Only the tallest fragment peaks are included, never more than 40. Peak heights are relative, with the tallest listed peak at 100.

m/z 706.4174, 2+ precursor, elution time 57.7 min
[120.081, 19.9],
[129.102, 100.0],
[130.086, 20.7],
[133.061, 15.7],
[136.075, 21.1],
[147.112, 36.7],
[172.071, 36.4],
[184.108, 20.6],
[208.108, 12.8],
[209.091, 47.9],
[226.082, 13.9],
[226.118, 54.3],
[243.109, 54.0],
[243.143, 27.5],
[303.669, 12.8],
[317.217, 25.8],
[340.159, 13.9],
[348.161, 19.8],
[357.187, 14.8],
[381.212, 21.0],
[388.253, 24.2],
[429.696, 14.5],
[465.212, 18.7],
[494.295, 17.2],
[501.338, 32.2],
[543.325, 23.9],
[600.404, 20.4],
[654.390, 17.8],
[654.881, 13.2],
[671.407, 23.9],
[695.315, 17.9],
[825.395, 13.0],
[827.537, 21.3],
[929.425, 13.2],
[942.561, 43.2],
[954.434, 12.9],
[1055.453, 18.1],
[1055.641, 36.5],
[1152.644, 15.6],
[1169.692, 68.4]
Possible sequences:
* NKNLDNIVLAGIK, 99%
PTMs: none | Theoretical neutral mass: 1410.8195 Da | Precursor error: +0.6 ppm | Matched intensity: 53% | Bond coverage: 10 of 12 | From protein: Bifunctional protein PyrR (pyrR, Q8DUP7) | Residues: 27-39 | Residues the ladder does not order: N1-K2, N6-I7
What each peak is: 129.102 -> y1-H2O, 1169.692 -> y11, 226.118 -> b2-NH3, 942.561 -> y9, 147.112 -> y1, 1055.641 -> y10, 501.338 -> y5, 243.143 -> b2, 317.217 -> y3, 388.253 -> y4, 827.537 -> y8, 130.086 -> y1-NH3, 600.404 -> y6, 1152.644 -> b11, 357.187 -> b3, 340.159 -> b3-NH3

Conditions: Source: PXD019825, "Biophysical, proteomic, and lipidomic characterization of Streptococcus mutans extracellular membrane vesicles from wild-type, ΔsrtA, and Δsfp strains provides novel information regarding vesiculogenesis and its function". Organism(s): Streptococcus mutans serotype C. The protein sample was treated with trypsin for digestion. Spectra from Q Exactive HF.